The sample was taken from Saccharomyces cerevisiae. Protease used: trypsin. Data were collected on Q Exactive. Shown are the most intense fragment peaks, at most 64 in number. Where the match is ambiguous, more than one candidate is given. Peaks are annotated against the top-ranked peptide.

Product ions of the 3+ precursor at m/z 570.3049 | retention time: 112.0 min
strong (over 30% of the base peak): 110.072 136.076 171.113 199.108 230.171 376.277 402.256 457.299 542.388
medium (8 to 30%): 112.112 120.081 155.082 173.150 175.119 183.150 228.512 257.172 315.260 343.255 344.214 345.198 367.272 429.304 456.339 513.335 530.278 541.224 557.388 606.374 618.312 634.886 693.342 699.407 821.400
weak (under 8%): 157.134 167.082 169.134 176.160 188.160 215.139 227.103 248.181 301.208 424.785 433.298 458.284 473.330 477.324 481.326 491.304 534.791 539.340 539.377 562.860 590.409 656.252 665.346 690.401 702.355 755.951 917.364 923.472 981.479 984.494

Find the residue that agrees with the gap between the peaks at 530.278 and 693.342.
Here the gap is 163.064, a match for tyrosine (Y) with its residue mass of 163.063.

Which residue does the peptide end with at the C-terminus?
K, that is, lysine.

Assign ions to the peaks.
imm. H 110.072
imm. F 120.081
imm. Y 136.076
whole tag 230.171
y2++ 257.172
b1 345.198
y1 376.277
y2 513.335
b3 530.278
a4 665.346
b4 693.342
b5 821.400

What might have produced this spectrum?
(tmt)-DQGYQVEFHK(tmt) (near certain, 99%)

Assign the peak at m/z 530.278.
m/z 530.278 corresponds to b3, i.e. the first 3 residues (DQG), charge 1+.

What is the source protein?
D-3-phosphoglycerate dehydrogenase 2 (SER33, P40510), residues 77 to 86.

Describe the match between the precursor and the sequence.
A theoretical m/z of 570.3068 puts the error at -3.4 ppm.